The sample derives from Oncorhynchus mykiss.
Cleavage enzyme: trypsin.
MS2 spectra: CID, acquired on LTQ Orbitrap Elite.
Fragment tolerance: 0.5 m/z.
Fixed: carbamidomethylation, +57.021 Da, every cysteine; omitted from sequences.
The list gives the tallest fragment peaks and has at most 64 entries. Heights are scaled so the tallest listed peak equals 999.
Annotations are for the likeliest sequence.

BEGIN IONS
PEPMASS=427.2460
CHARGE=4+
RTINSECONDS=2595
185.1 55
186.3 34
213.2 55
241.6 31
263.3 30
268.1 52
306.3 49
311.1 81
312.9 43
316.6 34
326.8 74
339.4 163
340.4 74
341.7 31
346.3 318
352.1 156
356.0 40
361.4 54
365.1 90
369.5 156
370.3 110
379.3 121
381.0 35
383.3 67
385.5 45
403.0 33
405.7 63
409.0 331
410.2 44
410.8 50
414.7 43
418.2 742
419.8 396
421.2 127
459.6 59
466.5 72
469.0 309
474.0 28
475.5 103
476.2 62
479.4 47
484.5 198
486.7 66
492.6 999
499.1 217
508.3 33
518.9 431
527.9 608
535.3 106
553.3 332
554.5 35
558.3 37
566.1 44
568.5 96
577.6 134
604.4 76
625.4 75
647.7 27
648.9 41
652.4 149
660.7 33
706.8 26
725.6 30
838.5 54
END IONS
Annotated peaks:
y6++: 369.5
y7+ +T: 838.5
y7++: 419.8
y8++ +E: 484.5
y9++ +S: 527.9
y10++ +V: 577.6
y11+++ +A: 409.0
b2+ +VL: 213.2
b6+: 553.3
b7+ +V: 652.4
y10-H2O++: 568.5
Shortlist:
- VLAPTAVSETVLNVHR (99%)
Elemental formula: C75H128N22O23; Explained intensity: 30%; Bonds covered: 7 of 15; Observed mass: 1704.955 Da; Residues the ladder does not order: V1-L2, A3-T5, V11-R16